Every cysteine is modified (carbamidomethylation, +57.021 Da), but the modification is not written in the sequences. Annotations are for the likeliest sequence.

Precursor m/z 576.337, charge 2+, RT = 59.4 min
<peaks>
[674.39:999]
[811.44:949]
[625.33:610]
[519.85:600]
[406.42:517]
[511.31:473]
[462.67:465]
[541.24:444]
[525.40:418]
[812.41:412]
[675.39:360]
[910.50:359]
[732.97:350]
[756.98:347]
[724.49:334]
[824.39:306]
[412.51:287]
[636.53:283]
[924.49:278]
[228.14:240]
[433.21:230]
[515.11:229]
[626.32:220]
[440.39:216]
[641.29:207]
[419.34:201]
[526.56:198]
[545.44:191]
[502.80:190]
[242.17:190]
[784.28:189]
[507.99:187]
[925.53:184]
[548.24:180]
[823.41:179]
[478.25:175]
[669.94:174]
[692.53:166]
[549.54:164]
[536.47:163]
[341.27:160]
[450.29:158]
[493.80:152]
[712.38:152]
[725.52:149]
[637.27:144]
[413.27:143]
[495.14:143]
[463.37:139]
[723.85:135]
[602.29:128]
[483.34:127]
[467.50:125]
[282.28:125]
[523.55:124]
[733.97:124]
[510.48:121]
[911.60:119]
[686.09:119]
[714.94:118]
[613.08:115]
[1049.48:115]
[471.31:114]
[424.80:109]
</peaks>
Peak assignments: 242.17: y2, 440.39: y4, 511.31: y5, 674.39: y6, 811.44: y7, 924.49: y8, 462.67: y8++, 519.85: y9++, 228.14: b2, 478.25: b4, 641.29: b5, 712.38: b6, 910.50: b8, 450.29: a4, 341.27: y3 or b3, 406.42: y7++ or b7++, 675.39: y6 iso1, 812.41: y7 iso1, 911.60: b8 iso1, 925.53: y8 iso1
Possible sequences: {"LNLHYAVVSK(+8.01)": 0.99}
PTMs: a heavy SILAC label on K10 | Molecular formula: C47[13C]6H86N12[15N]2O14 | Calculated monoisotopic mass: 1150.6590 Da | Matched intensity: 45% | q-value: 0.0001 | Source protein: Glutamine--tRNA ligase (QARS1, P47897) | Protein positions: 487-496 | Protein's organism: Homo sapiens | Observed mass: 1150.659 Da | Stretches of unproven order: S9-K10

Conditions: Sample from Homo sapiens. Conditions of this sample: strain: RPE-1; material: cell lysate; extract: GFP nanotrap immunoprecipitation; silac channels: GFP (light), GFP-SNX3 (medium), GFP-SNX12 (heavy). Digestion: trypsin. Measured on LTQ Orbitrap Velos (CID). Fragment masses are of low resolution, good to about 0.5 m/z.